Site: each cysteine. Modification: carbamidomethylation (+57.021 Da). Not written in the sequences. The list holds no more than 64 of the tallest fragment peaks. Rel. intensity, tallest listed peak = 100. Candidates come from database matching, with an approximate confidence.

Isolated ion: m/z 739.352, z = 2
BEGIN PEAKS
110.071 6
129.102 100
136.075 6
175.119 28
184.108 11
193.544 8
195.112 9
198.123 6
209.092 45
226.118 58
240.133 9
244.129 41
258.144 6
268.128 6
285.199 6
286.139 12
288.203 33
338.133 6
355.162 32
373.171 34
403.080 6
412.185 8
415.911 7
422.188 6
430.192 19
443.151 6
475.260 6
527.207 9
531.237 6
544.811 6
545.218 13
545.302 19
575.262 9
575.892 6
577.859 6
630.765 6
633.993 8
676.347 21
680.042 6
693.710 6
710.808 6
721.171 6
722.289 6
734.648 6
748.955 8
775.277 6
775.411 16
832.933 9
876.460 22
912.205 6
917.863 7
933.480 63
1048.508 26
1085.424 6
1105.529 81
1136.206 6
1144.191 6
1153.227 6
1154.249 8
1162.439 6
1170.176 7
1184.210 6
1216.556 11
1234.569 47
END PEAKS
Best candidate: DKEGN[+0.9840]GTVMGAEIR
Match probability: 75%
Other possibilities: DKEGN[+0.9840]GTVMGAELR, 20%
I/L variants: identical fragment masses.
Ion assignments (best match):
y1: 175.119
b2-H2O: 226.118
int(KE-H2O): 240.133
b2: 244.129
int(KE): 258.144
y2: 288.203
b3-H2O: 355.162
b3: 373.171
b4-H2O: 412.185
b4: 430.192
b5-H2O: 527.207
b11 2+: 531.237
b5: 545.218
y5: 545.302
y6: 676.347
y7: 775.411
y8: 876.460
y9: 933.480
y10: 1048.508
y11: 1105.529
y12-H2O: 1216.556
y12: 1234.569

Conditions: Species of origin: Homo sapiens. Experimental condition: clinical group: histologically normal; time: adult; material: rectum; extract: basic reversed-phase peptide fractionation; method: basic reversed-phase fractionation, LTQ Orbitrap Elite; fraction: 05. Fragmentation | HCD.